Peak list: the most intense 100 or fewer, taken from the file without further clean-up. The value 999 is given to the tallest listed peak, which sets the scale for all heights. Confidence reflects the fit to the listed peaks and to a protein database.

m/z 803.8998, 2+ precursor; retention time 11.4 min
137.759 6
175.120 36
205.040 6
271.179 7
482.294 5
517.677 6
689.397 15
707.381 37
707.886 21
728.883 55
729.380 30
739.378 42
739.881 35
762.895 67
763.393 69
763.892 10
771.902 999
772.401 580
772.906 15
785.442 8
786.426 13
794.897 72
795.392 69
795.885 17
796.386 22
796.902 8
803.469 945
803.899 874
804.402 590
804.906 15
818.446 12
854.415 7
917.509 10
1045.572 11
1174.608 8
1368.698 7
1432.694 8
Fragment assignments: 175.120: y_1 +R, 689.397: y_6, 818.446: y_7 +E, 917.509: y_8 +V, 1045.572: y_9 +Q, 1174.608: y_10 +E, 739.378: y_12^2 +M[Oxidation]R, 1432.694: b_12, 271.179: y_2-NH3, 707.381: y_12-CH4SO^2, 771.902: precursor-CH4SO^2, 794.897: precursor-H2O^2, 803.899: precursor^2, 707.886: y_12-CH4SO^2 iso1, 739.881: y_12^2 iso1, 772.401: precursor-CH4SO^2 iso1, 772.906: precursor-CH4SO^2 iso2, 795.392: precursor-H2O^2 iso1, 804.402: precursor^2 iso1, 804.906: precursor^2 iso2
Plausible peptides:
1. EM[Oxidation]REQVENSSLIR (highly likely, 90%)
Mods: oxidation on M2
Chemical formula: C64H111N21O25S
Monoisotopic mass: 1605.7781 Da
Matched intensity: 73%
Bond coverage: 7 of 12
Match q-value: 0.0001
Protein match: Aminotransferase (DEACI_0575, A0A8S0WNT7)
Protein positions: 5-17
Observed mass: 1605.785 Da
Stretches of unproven order: M2-R3, N8-I12

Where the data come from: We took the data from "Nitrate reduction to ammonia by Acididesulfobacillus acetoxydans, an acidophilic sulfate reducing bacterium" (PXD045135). Source species: Acididesulfobacillus acetoxydans. The protease used was trypsin. Acquisition details: instrument Orbitrap Exploris 480, fragmentation HCD.